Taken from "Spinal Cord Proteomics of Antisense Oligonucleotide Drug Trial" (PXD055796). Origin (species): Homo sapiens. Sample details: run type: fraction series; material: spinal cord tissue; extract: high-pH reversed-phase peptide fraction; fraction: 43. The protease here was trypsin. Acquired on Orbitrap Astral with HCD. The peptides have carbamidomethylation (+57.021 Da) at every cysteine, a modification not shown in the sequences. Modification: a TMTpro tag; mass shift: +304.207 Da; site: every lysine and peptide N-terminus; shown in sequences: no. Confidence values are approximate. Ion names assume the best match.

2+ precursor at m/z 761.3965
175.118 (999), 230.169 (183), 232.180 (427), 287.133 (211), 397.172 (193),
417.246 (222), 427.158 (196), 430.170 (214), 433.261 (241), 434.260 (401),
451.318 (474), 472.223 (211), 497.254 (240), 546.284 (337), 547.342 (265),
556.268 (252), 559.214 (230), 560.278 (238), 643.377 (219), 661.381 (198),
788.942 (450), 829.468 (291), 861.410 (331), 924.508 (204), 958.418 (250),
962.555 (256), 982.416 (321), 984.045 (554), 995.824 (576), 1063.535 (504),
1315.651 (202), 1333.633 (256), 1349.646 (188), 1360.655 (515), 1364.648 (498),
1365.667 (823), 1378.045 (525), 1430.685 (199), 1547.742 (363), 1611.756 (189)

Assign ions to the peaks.
y1 (175.118), y3 (417.246), y4 (546.284), y6 (861.410), b1 (434.260), b2 (547.342), b3 (661.381), y2-NH3 (287.133), y7-NH3 (958.418), b3-H2O (643.377), b4-H2O (829.468), int NWE (430.170), int NWEE (559.214)

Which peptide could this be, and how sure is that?
EINWEELER (high)

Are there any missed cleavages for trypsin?
Missed cleavages: none.

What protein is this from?
Protein kinase C theta type (PRKCQ, Q04759), residues 636 to 644.